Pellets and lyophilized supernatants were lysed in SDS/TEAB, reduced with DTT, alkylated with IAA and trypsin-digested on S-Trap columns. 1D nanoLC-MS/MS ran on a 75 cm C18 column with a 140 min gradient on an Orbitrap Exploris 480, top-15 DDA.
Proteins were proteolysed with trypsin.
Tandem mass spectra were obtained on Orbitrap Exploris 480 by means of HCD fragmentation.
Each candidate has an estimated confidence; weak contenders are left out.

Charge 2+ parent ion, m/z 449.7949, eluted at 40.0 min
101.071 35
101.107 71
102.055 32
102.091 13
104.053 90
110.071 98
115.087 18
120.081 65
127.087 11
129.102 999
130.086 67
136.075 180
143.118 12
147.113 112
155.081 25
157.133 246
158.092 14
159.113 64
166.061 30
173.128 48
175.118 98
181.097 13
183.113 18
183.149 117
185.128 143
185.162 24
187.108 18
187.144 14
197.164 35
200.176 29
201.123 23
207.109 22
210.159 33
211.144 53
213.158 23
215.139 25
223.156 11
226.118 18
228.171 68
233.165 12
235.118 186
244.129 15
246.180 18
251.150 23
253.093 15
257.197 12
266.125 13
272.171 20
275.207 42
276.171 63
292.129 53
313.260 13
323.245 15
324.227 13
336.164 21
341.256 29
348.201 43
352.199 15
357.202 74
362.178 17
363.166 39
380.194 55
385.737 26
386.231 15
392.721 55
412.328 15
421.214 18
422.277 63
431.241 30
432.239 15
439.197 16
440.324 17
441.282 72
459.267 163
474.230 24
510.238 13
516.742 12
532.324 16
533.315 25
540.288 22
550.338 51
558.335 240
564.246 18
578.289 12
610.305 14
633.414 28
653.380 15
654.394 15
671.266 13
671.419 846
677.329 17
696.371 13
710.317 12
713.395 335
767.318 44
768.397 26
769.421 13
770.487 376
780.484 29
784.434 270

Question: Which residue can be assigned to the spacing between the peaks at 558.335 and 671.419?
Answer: Peak-to-peak difference 113.084; matches leucine or isoleucine (L/I), residue mass 113.084.

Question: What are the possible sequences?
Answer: KVLVGNIR (secure, 99%)

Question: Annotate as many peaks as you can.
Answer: 175.118 = y1, 459.267 = y4, 558.335 = y5, 671.419 = y6, 770.487 = y7, 228.171 = b2, 341.256 = b3, 440.324 = b4, 158.092 = y1-NH3, 654.394 = y6-NH3, 210.159 = b2-H2O, 211.144 = b2-NH3, 323.245 = b3-H2O, 324.227 = b3-NH3, 101.107 = a1, 200.176 = a2, 313.260 = a3, 412.328 = a4, 441.282 = p-NH3++
Likely also present: LAYQFKK (2+, m/z 449.26): 147.113 = y1, 185.128 = b2, 275.207 = y2, 422.277 = y3, 550.338 = y4, 713.395 = y5, 784.434 = y6